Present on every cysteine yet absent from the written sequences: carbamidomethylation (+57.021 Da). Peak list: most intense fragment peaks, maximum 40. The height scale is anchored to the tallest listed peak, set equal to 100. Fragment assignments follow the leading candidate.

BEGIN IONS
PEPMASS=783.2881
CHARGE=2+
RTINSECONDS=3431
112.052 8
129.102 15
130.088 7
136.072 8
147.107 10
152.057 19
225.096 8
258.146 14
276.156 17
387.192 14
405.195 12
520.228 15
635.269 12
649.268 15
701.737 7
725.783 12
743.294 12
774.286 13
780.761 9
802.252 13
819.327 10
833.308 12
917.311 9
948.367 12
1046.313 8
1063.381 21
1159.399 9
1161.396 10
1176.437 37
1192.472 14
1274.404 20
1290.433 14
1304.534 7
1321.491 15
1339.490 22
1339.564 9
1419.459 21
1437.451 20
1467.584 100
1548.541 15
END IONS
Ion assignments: y2 +EK (276.16); y3 +E (405.20); y4 +D (520.23); y5 +E (649.27); y8 +DS(ph)D (1046.31); y11 +GGN (1274.40); y12 +Y (1437.45); b6 (635.27); b8 +S(ph)D (917.31); b10 +ED (1161.40); b11 +E (1290.43); b12 +E (1419.46); y1-H2O (129.10); y1-NH3 (130.09); y2-H2O (258.15); y3-H2O (387.19); y7-H3PO4 (833.31); y11-H3PO4 (1176.44); y12-H3PO4 (1339.49); b8-H3PO4 (819.33); b9-H3PO4 (948.37); b10-H3PO4 (1063.38); b12-H3PO4 (1321.49); parent-H2O^2 (774.29)
Top candidate: KYGGNDS(ph)DEDEEK (prob. 0.99)
Modified residues: phosphorylation on S7
Error: +3.2 ppm
Bond coverage: 9 of 12
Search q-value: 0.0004

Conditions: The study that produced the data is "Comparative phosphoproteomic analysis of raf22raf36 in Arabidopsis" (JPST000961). Sample origin: Arabidopsis thaliana. The digestion used trypsin. Acquired on TripleTOF 5600.